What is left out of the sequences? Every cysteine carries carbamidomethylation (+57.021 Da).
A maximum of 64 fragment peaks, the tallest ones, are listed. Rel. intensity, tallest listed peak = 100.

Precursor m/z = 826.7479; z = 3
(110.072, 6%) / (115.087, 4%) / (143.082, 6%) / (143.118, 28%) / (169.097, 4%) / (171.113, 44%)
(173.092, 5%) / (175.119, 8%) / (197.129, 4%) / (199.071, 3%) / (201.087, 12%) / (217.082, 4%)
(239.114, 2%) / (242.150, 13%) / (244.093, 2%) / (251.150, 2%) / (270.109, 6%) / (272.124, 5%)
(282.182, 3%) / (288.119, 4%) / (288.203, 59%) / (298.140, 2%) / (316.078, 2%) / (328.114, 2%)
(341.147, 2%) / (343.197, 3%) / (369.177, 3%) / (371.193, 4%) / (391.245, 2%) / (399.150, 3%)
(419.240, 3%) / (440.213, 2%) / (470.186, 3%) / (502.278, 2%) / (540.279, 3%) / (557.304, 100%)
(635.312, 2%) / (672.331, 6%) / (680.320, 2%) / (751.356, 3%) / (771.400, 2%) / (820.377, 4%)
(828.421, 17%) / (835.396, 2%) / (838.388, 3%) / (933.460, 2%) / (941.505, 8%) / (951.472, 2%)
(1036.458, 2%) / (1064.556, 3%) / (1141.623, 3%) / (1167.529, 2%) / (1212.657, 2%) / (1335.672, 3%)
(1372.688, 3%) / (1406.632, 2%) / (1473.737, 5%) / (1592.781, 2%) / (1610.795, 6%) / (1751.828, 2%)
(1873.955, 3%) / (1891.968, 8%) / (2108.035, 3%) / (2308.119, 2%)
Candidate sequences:
#1 VAAESEPALHTCASLLGVDPGDLR, high
Calculated monoisotopic mass: 2477.2220 Da; Mass error: -0.1 ppm; Bonds covered: 16 of 23; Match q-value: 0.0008; Source protein: Myosin heavy chain 95F isoform X1 (LOC118268178, A0A9R0D2Z9); Protein positions: 365-388; Taxon: Spodoptera frugiperda; Precursor neutral mass: 2477.222 Da; Residues the ladder does not order: V1-A2, S5-E6, P7-L9, S14-L15, P20-D22
Fragment ions: Imm-H at 110.072; internal AA-CO at 115.087; internal AA at 143.082; a2 at 143.118; internal PA at 169.097; b2 at 171.113; internal AE-CO at 173.092; y1 at 175.119; internal ES-H2O at 199.071; internal AE at 201.087; internal ES at 217.082; internal HT at 239.114; b3 at 242.150; internal LH at 251.150; internal DPG at 270.109; internal AAE at 272.124; internal PAL at 282.182; internal AES at 288.119; y2 at 288.203; internal EPA at 298.140; a4 at 343.197; internal GVDP at 369.177; b4 at 371.193; internal PALH at 419.240; b5-H2O at 440.213; y5-NH3 at 540.279; y5 at 557.304; y6 at 672.331; internal PALHTC at 680.320; y7 at 771.400; y8 at 828.421; y9 at 941.505; y11 at 1141.623; y12 at 1212.657; y13 at 1372.688; b14-H2O at 1406.632; y14 at 1473.737; y15-H2O at 1592.781; y15 at 1610.795; y18-H2O at 1873.955; y18 at 1891.968; y20 at 2108.035; y22 at 2308.119

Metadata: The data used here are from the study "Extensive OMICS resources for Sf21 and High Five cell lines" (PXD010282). The study covers Spodoptera frugiperda and Trichoplusia ni. Sample details: strain: Sf21; material: cells; extract: tryptic peptides, high pH reversed-phase prefractionated; method: MaxQuant Andromeda peak list, HCD FTMS. For digestion, trypsin was used. Charge deconvolution was applied to those fragments whose charge was readable.